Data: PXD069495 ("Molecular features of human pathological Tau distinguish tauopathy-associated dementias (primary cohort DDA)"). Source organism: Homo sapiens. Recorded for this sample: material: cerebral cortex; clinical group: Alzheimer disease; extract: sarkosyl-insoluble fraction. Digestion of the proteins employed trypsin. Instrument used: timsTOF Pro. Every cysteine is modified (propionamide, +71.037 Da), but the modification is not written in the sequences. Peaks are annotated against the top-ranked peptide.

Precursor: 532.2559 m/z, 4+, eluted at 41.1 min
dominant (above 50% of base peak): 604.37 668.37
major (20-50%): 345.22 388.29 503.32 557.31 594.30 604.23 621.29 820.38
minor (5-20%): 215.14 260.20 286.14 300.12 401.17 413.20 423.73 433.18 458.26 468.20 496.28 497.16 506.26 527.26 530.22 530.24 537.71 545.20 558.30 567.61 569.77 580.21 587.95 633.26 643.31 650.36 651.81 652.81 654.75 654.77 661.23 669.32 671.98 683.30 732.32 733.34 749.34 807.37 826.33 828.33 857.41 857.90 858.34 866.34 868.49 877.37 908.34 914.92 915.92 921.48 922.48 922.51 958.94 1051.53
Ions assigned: y5 (604.37) | y4 (503.32) | y10²⁺ (594.30) | y3 (388.29) | y11²⁺ (651.81) | y12²⁺ (733.34) | y14²⁺ (857.41) | y15²⁺ (914.92) | b4 (413.20) | internal-DHED (497.16) | internal-PSD (300.12) | internal-PSDT (401.17) | y2 (260.20) | internal-YDHE (545.20) | y8 (921.48) | b6-H2O (643.31)
First choice: IPSDTFYDHEDTTTDKLK (confident)
Modified residues: none | Elemental formula: C93H140N22O35 | Theoretical neutral mass: 2124.9851 Da | Explained intensity: 27% | Bond coverage: 10 of 17 | Source protein: Dystroglycan 1 (DAG1, Q14118)